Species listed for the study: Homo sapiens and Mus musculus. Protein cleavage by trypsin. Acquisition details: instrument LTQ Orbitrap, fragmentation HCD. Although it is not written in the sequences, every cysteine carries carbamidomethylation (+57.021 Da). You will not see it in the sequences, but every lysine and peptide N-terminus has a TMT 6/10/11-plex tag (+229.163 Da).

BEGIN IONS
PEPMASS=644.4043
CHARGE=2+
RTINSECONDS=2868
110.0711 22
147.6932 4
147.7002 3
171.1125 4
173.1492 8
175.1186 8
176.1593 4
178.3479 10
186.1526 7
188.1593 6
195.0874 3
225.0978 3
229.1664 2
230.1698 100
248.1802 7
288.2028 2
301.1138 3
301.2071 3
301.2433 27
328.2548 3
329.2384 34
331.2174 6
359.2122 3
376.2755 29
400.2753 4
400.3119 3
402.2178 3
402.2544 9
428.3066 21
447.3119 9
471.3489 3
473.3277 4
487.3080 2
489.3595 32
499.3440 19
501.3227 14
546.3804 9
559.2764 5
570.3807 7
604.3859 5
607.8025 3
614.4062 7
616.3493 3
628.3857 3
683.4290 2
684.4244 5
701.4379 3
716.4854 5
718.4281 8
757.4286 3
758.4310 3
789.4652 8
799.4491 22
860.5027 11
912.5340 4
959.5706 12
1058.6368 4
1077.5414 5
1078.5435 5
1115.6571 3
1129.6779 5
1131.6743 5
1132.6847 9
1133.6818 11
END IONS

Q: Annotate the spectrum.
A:
* 376.28 = y1
* 489.36 = y2
* 604.39 = y3
* 718.43 = y4
* 789.47 = y5
* 860.50 = y6
* 959.57 = y7
* 329.24 = b1
* 428.31 = b2
* 499.34 = b3
* 570.38 = b4
* 684.42 = b5
* 799.45 = b6
* 912.53 = b7
* 301.24 = a1
* 400.31 = a2
* 471.35 = a3
* 171.11 = internal VA
* 301.11 = internal AND
* 230.17 = cleaved tag

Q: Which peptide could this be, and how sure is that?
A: VVAANDLK, probability 99%

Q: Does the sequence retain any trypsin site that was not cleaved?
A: Missed sites: 0.

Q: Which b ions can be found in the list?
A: b1, b2, b3, b4, b5, b6 and b7.